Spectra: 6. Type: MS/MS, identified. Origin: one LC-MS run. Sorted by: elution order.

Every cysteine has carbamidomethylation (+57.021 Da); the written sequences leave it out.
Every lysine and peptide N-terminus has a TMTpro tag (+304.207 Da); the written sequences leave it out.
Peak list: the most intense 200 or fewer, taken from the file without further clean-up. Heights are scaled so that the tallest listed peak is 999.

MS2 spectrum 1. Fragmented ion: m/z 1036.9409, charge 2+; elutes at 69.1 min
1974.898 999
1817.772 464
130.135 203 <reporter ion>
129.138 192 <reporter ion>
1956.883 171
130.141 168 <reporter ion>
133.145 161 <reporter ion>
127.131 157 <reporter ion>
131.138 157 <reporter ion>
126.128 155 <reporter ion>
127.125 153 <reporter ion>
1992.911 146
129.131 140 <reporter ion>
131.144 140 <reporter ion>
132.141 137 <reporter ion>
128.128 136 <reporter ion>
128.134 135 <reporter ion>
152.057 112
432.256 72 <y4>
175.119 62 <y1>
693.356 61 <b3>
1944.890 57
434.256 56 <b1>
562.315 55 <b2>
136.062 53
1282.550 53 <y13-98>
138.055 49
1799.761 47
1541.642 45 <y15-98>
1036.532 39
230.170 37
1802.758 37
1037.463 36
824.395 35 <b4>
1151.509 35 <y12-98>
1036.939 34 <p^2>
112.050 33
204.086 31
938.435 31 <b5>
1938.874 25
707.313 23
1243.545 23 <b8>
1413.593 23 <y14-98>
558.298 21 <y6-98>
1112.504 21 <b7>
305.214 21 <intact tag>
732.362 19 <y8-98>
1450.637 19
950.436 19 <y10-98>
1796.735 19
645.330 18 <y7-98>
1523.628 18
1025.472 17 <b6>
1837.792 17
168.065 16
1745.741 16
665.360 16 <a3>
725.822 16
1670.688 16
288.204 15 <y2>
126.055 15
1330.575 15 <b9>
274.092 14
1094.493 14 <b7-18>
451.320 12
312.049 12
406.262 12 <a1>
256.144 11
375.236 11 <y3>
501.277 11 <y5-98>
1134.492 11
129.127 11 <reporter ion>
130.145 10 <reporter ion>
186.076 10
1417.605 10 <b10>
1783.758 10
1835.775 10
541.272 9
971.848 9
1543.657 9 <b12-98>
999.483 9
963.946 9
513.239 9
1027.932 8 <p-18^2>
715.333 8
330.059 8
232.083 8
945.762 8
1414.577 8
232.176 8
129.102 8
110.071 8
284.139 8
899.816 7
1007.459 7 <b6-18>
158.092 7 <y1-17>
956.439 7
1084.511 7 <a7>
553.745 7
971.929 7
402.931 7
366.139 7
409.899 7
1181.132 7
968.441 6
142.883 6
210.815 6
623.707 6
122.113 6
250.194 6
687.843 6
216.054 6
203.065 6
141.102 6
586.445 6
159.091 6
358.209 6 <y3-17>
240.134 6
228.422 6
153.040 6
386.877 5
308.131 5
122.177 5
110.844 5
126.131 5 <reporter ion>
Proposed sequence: EQMMNSSMSSGS(+79.97)GSLR (95%)
PTMs: phosphorylation on S12; Elemental formula: C71[13C]7H135N22[15N]2O33PS3; Monoisotopic mass: 2071.8699 Da; Source protein: Disks large homolog 3 (Dlg3, Q62936); Organism: Rattus norvegicus

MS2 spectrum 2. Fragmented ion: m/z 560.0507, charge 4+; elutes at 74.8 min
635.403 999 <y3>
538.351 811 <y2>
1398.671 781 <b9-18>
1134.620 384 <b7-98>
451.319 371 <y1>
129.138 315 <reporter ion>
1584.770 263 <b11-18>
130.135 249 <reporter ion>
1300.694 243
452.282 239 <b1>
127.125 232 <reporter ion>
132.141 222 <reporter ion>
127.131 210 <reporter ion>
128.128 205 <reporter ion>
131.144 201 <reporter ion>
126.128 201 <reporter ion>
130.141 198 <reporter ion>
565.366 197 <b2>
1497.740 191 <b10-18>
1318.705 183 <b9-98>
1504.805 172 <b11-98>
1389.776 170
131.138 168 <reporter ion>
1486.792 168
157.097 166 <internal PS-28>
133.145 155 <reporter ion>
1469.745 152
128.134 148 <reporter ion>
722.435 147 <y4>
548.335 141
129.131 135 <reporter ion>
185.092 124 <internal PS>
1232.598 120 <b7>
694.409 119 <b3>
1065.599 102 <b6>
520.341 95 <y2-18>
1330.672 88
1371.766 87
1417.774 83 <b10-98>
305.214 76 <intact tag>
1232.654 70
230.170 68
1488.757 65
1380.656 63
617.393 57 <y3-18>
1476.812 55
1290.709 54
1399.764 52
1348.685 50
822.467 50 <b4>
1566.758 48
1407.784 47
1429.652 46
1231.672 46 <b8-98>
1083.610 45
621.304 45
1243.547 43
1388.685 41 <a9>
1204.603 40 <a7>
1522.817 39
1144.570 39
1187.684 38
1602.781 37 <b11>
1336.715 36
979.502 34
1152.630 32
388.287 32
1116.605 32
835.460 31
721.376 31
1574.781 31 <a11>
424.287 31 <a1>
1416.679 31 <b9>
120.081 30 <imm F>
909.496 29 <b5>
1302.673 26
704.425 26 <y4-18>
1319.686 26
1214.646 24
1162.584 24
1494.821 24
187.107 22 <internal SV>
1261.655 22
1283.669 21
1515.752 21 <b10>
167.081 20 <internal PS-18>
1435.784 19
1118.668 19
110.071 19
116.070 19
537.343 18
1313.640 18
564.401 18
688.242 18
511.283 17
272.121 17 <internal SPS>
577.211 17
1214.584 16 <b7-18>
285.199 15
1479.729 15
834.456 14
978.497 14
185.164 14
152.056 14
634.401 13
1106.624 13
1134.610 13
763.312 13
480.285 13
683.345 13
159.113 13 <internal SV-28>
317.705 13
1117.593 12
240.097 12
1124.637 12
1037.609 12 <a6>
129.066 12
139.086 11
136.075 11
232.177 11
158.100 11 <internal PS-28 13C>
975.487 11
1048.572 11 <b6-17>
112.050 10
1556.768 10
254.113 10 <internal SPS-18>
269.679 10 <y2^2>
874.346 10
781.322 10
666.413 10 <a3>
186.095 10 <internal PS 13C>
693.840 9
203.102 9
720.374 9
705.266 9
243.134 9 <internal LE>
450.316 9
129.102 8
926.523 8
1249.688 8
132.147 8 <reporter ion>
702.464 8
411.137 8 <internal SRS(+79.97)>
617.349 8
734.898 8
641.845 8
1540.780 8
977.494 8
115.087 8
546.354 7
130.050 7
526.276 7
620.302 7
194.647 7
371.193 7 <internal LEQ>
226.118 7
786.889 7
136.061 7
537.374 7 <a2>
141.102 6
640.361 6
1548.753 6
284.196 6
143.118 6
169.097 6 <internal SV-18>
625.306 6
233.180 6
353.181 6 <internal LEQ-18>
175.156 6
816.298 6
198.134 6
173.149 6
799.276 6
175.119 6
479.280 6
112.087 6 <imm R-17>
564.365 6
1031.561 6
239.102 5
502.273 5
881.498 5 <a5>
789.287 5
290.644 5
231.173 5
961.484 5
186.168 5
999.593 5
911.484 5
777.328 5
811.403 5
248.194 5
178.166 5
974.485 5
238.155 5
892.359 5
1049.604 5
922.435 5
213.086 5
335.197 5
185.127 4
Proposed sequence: FLEQSRS(+79.97)PSVSPSK (85%); FLEQSRSPS(+79.97)VSPSK (5%)
The site of the modification is ambiguous.
PTMs: phosphorylation on S7; Elemental formula: C83[13C]14H160N21[15N]4O32P; Monoisotopic mass: 2236.1750 Da

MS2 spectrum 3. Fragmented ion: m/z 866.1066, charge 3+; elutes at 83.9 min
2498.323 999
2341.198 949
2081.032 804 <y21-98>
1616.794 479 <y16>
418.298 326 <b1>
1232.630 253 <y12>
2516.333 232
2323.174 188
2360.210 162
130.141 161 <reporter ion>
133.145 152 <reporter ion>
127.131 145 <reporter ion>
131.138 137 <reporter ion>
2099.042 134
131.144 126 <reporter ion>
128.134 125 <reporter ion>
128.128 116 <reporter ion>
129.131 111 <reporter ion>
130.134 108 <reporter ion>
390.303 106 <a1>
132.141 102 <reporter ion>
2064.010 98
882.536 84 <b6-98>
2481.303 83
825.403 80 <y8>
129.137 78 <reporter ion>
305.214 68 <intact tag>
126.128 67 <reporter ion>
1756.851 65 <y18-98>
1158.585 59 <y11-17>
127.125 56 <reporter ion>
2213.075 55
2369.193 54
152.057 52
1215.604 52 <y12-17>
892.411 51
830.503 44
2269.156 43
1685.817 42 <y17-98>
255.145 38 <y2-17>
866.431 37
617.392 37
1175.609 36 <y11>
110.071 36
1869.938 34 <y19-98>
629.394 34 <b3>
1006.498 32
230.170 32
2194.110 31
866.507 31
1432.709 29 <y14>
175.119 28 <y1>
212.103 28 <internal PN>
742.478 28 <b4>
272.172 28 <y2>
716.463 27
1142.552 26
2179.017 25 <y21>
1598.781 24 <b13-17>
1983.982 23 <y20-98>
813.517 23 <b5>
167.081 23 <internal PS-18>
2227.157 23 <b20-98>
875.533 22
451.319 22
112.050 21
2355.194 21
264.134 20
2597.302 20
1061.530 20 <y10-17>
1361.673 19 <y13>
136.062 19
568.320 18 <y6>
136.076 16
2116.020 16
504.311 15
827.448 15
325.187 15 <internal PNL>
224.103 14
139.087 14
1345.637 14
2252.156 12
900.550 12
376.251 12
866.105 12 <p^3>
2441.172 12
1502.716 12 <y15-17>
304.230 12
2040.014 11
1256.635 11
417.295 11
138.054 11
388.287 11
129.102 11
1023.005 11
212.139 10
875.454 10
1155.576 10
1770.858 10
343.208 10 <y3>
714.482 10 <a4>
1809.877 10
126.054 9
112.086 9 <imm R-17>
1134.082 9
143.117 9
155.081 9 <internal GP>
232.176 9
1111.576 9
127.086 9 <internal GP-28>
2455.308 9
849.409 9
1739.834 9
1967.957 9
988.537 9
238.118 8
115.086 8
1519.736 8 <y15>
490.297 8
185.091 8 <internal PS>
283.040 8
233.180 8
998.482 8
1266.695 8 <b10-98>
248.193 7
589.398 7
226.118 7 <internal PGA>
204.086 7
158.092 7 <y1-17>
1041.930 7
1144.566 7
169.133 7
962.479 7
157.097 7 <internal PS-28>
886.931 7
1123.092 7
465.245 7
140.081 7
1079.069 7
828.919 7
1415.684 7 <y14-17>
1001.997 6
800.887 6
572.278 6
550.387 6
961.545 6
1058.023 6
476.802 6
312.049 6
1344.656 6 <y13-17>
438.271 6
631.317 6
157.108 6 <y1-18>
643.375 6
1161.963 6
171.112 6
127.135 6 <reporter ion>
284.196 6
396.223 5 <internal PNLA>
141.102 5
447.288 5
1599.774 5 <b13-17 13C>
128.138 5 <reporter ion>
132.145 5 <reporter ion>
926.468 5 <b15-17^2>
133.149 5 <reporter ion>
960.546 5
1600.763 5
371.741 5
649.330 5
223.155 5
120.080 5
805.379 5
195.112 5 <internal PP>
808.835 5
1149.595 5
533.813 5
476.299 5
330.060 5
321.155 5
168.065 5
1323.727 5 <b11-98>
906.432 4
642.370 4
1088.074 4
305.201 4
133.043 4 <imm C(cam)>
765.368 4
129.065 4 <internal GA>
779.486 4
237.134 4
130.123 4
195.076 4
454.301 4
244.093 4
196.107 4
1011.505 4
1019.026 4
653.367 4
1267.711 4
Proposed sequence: LPNLAS(+79.97)PSAEGPPRPCPGAAPR (90%); LPNLASPS(+79.97)AEGPPRPCPGAAPR (5%)
The site of the modification is ambiguous.
PTMs: phosphorylation on S6; Elemental formula: C103[13C]7H180N31[15N]2O35PS; Monoisotopic mass: 2595.2953 Da; Source protein: Target of myb1 homolog (Chicken) (Tom1, Q5XI21); Organism: Rattus norvegicus

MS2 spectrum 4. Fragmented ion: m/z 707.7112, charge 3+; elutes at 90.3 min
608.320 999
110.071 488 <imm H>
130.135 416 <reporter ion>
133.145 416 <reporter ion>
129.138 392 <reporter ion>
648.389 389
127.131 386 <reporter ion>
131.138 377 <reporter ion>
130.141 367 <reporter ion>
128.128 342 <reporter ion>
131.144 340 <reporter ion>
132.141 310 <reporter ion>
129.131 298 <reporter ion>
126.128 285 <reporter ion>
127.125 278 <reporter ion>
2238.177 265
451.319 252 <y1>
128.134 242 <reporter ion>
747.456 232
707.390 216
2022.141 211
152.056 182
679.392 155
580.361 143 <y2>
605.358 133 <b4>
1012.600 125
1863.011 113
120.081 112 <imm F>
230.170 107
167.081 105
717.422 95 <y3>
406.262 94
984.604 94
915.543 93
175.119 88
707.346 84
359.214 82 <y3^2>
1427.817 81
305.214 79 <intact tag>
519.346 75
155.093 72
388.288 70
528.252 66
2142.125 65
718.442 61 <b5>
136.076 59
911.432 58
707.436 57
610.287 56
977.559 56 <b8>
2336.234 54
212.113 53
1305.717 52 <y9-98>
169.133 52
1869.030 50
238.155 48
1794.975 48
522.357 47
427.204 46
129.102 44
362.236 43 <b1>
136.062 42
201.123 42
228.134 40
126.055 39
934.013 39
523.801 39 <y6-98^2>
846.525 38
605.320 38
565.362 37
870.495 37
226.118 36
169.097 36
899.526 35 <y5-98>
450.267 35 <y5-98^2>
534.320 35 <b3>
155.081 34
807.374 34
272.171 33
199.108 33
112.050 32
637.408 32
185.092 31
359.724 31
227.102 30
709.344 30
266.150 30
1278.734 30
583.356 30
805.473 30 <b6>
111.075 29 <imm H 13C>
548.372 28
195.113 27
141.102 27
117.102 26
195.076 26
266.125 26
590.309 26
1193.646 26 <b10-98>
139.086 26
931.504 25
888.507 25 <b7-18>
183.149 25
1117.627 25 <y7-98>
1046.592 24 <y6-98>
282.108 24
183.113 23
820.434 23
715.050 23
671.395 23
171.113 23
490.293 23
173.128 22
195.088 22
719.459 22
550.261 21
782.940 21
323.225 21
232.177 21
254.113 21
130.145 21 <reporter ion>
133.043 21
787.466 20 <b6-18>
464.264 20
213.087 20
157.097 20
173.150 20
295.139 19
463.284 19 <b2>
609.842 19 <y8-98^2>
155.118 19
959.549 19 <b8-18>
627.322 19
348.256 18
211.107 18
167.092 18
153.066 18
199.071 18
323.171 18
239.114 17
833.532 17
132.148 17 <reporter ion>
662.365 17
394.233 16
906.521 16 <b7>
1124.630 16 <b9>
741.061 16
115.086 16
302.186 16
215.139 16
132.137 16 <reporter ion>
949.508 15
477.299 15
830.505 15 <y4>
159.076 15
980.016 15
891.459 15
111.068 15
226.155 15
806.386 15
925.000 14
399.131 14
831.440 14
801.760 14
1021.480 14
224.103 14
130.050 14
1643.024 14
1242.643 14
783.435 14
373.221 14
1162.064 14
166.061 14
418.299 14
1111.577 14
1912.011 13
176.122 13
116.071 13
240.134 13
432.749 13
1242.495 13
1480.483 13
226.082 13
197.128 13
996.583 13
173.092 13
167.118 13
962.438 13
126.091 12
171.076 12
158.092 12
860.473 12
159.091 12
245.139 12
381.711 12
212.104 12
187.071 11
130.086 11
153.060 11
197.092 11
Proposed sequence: GTAALSTAFS(+79.97)LHEK (99%)
PTMs: phosphorylation on S10; Elemental formula: C79[13C]14H152N19[15N]4O30P; Monoisotopic mass: 2120.1164 Da; Source protein: Piccolo (presynaptic cytomatrix protein) (Pclo, F1M7V4); Organism: Rattus norvegicus

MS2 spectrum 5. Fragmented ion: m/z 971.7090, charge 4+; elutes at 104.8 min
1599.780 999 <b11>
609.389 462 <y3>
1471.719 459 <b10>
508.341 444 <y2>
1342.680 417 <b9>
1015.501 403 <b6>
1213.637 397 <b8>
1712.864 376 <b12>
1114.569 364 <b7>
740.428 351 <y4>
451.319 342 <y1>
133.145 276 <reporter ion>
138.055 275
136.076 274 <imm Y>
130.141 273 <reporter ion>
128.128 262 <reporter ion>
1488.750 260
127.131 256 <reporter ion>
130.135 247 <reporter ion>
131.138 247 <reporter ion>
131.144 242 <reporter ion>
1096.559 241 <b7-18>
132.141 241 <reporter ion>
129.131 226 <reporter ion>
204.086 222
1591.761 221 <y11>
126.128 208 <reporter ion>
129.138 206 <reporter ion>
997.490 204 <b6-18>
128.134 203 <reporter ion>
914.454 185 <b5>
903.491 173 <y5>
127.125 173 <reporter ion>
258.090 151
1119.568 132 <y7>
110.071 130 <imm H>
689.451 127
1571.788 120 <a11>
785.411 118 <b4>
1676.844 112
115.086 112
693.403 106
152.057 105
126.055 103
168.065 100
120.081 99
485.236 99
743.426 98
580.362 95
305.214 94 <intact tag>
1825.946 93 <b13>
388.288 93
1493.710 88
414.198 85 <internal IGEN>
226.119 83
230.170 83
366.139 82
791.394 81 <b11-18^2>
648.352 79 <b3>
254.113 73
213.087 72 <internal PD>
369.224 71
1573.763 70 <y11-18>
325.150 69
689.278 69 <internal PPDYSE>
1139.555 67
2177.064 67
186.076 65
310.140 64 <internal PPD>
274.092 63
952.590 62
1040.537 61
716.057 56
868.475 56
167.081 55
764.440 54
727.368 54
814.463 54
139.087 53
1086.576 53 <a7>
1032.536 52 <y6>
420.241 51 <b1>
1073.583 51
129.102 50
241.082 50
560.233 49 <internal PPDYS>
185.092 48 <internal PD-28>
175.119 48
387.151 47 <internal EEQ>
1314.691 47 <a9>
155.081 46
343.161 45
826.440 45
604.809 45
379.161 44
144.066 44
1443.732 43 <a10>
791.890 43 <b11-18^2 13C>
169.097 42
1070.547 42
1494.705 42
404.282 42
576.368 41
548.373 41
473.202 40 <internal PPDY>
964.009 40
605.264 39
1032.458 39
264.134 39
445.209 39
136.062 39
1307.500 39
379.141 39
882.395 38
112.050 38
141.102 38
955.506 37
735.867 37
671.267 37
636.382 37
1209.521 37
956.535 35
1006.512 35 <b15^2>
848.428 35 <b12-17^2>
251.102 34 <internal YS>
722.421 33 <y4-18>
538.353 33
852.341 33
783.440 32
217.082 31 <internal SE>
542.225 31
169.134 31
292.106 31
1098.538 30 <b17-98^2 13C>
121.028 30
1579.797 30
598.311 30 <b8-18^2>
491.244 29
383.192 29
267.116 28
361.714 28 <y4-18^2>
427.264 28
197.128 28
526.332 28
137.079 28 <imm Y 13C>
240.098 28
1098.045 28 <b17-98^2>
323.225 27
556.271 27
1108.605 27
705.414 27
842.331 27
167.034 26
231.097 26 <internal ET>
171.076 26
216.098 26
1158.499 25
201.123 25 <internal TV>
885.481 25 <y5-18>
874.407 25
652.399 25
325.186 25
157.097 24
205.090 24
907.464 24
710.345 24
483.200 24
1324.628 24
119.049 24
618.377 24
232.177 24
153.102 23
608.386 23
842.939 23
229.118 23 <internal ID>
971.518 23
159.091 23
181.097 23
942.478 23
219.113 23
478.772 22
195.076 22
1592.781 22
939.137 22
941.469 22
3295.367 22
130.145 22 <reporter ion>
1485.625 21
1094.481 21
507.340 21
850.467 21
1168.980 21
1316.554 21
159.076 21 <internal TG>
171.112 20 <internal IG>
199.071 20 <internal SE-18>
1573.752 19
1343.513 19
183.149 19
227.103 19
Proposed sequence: DIDHETVVEEQIIGENS(+79.97)PPDYSEYMTGK (99%)
PTMs: phosphorylation on S17; Elemental formula: C153[13C]14H258N35[15N]4O62PS; Monoisotopic mass: 3882.8044 Da; Source protein: Transcription factor YY2 (Yy1, Q8CHJ4); Organism: Rattus norvegicus

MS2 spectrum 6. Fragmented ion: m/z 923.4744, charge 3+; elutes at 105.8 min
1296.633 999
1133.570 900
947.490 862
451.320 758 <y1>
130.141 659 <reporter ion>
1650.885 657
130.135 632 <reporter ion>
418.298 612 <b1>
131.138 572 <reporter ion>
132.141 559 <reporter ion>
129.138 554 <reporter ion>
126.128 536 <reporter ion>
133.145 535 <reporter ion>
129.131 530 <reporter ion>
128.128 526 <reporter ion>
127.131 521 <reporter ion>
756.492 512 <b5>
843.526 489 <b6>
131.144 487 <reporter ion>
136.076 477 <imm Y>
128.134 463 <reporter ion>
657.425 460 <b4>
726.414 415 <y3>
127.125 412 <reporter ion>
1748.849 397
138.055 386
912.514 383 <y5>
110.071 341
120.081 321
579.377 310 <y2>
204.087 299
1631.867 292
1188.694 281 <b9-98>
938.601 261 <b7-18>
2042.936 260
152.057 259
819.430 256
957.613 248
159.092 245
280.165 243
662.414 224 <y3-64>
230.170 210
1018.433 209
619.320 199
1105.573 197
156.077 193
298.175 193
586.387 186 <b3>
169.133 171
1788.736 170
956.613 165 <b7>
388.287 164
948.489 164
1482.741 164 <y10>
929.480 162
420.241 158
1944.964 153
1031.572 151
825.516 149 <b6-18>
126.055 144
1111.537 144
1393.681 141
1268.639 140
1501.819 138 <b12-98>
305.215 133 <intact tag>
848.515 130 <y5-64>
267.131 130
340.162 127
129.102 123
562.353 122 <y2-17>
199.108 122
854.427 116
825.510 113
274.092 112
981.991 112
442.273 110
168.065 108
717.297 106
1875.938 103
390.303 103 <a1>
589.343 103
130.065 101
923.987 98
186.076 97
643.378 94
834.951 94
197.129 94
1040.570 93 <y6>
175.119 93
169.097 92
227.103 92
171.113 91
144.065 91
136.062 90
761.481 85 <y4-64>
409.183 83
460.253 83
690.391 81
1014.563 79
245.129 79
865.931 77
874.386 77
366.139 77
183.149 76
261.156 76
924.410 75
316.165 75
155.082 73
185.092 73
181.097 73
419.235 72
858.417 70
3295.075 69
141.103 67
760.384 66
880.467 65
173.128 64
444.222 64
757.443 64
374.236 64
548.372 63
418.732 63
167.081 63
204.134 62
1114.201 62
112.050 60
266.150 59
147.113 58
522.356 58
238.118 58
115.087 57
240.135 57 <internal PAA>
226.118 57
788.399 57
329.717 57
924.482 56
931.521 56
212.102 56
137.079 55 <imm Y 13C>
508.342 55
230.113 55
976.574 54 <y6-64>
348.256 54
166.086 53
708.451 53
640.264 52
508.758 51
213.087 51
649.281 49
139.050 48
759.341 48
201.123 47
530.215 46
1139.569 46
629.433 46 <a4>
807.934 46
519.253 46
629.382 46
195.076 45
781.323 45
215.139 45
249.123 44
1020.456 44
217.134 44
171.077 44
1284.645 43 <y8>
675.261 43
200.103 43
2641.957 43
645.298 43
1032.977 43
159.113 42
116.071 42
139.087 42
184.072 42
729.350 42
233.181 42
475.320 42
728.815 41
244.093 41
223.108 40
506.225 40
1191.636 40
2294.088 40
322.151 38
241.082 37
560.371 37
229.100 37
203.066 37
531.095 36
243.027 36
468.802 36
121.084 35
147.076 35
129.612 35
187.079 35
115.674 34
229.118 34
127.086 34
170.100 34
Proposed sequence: LPAAVSLYS(+79.97)PTDEQSVM(+15.99)QK (99%)
PTMs: phosphorylation on S9 and oxidation on M17; Elemental formula: C106[13C]14H197N24[15N]4O41PS; Monoisotopic mass: 2767.4000 Da; Source protein: Protein piccolo (Pclo, Q9JKS6); Organism: Rattus norvegicus

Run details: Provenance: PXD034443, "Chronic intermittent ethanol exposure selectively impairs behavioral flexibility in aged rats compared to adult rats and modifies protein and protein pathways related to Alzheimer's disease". The biological material was derived from Rattus norvegicus. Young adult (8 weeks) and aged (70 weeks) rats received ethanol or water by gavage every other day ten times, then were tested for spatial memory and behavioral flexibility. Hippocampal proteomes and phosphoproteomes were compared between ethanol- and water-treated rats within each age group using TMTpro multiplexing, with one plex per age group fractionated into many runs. Conditions of this sample: material: hippocampus; time: young adult (8 weeks old at start); extract: phosphopeptide enrichment; tmt mix: ethanol gavage and water gavage rats; fraction: 10. Proteolysis was carried out with trypsin. Tandem mass spectra were obtained on Q Exactive HF.